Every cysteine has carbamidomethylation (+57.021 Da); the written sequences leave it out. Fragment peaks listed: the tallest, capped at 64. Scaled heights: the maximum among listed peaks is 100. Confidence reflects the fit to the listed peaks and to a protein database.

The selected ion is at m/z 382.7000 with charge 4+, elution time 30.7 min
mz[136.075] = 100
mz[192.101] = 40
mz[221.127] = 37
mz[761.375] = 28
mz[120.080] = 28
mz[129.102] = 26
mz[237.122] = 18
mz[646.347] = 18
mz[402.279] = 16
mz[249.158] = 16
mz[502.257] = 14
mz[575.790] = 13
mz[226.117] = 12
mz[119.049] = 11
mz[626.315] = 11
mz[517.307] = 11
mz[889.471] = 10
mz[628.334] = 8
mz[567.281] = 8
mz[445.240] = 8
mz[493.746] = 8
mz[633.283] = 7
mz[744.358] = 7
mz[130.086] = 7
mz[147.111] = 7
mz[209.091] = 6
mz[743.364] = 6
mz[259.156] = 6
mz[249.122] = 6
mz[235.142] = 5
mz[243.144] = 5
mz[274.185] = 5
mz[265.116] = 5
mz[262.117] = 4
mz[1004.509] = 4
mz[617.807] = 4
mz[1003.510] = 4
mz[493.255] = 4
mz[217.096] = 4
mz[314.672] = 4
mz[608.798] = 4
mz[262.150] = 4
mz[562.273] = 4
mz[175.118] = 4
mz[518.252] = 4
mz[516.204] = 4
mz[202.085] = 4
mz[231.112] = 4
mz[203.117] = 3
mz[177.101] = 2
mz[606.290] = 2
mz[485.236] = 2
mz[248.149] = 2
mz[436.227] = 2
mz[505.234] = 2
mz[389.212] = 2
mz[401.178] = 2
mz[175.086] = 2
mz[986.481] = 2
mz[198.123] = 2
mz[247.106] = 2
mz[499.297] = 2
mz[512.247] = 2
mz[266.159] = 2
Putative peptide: IYTFNKDQ[Deamidated]DRVK
P(correct): 99%
Calculated mass: 1526.7729 Da; Error: -1.3 ppm; Explained intensity: 78%; Cleavages seen: 9 of 11; From protein: UBX domain-containing protein 6 (UBXN6, Q9BZV1); Location: 161-172; Organism: Homo sapiens; Order not fixed by the main ion series: I1-Y2, R10-V11
Peak assignments:
mz[136.075] = 100 <Imm-Y>
mz[192.101] = 40 <none>
mz[221.127] = 37 <internal TF-CO>
mz[761.375] = 28 <y(6)+>
mz[120.080] = 28 <Imm-F>
mz[129.102] = 26 <y(1)-H2O+>
mz[237.122] = 18 <internal YT-CO>
mz[646.347] = 18 <y(5)+>
mz[402.279] = 16 <y(3)+>
mz[249.158] = 16 <a(2)+>
mz[502.257] = 14 <y(8)++>
mz[575.790] = 13 <y(9)++>
mz[226.117] = 12 <none>
mz[119.049] = 11 <none>
mz[626.315] = 11 <y(10)++>
mz[517.307] = 11 <y(4)+>
mz[889.471] = 10 <y(7)+>
mz[628.334] = 8 <y(5)-H2O+>
mz[567.281] = 8 <y(9)-NH3++>
mz[445.240] = 8 <y(7)++>
mz[493.746] = 8 <y(8)-NH3++>
mz[633.283] = 7 <b(10)-NH3++>
mz[744.358] = 7 <none>
mz[130.086] = 7 <y(1)-NH3+>
mz[147.111] = 7 <y(1)+>
mz[209.091] = 6 <none>
mz[743.364] = 6 <y(6)-H2O+>
mz[259.156] = 6 <y(4)++>
mz[249.122] = 6 <internal TF>
mz[235.142] = 5 <none>
mz[243.144] = 5 <internal NK>
mz[274.185] = 5 <none>
mz[265.116] = 5 <internal YT>
mz[262.117] = 4 <internal FN>
mz[1004.509] = 4 <y(8)+ 13C>
mz[617.807] = 4 <y(10)-NH3++>
mz[1003.510] = 4 <y(8)+>
mz[493.255] = 4 <y(8)-H2O++>
mz[217.096] = 4 <none>
mz[314.672] = 4 <y(5)-H2O++>
mz[608.798] = 4 <none>
mz[262.150] = 4 <none>
mz[562.273] = 4 <none>
mz[175.118] = 4 <none>
mz[518.252] = 4 <none>
mz[516.204] = 4 <internal DQ[Deamidated]DR>
mz[202.085] = 4 <none>
mz[231.112] = 4 <internal TF-H2O>
mz[203.117] = 3 <none>
mz[177.101] = 2 <none>
mz[606.290] = 2 <none>
mz[485.236] = 2 <none>
mz[248.149] = 2 <none>
mz[436.227] = 2 <y(7)-H2O++>
mz[505.234] = 2 <internal FNKD>
mz[389.212] = 2 <none>
mz[401.178] = 2 <internal Q[Deamidated]DR>
mz[175.086] = 2 <none>
mz[986.481] = 2 <y(8)-NH3+>
mz[198.123] = 2 <none>
mz[247.106] = 2 <internal YT-H2O>
mz[499.297] = 2 <y(4)-H2O+>
mz[512.247] = 2 <none>
mz[266.159] = 2 <none>

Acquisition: Sample species: Homo sapiens. The digestion used trypsin. The data were collected using HCD fragmentation.